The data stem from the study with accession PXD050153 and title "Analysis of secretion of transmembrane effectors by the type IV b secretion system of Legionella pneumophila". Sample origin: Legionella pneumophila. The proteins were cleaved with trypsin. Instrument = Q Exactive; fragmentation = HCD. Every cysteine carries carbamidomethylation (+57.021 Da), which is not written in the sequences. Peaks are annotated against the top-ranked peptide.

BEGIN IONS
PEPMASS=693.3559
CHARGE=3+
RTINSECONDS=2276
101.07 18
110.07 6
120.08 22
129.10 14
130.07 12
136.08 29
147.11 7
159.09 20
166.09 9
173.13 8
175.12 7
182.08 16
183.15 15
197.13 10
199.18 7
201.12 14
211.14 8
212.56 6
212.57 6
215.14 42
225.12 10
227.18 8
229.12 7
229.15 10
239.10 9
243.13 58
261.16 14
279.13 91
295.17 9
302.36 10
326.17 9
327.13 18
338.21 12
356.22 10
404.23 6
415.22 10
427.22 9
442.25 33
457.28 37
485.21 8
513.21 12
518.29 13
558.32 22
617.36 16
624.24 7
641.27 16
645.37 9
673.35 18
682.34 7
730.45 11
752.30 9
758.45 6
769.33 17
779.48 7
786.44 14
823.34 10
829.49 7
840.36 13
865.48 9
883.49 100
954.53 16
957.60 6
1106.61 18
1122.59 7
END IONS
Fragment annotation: y(1)+ = 147.11, y(2)+ = 261.16, y(4)+ = 457.28, y(5)+ = 558.32, y(6)+ = 673.35, y(7)+ = 786.44, y(8)+ = 883.49, y(8)++ = 442.25, y(9)+ = 954.53, b(2)+ = 243.13, b(3)+ = 356.22, b(6)+ = 682.34, y(1)-H2O+ = 129.10, y(8)-H2O+ = 865.48, b(2)-H2O+ = 225.12, b(3)-H2O+ = 338.21, a(2)+ = 215.14, internal LP-CO = 183.15, internal PV = 197.13, internal LL-CO = 199.18, internal LD-CO = 201.12, internal LP = 211.14, internal LL = 227.18, internal LD = 229.12, internal LPD = 326.17, internal PDN = 327.13, internal PLDT = 427.22, internal PDNW = 513.21, internal PDNWQ = 641.27, internal PDNWQQ = 769.33, immonium Q = 101.07, immonium W = 159.09
Rank 1: ELLPDNWQQAPLDTPVNK
Probability correct: 99%
Modifications: none; Chemical formula: C93H144N24O30; Calculated mass: 2077.0480 Da; Precursor error: -1.0 ppm; Intensity explained: 59%; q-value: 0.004; Observed mass: 2077.046 Da; Order taken from the database: E1-L2, P4-N6, W7-Q9, P15-V16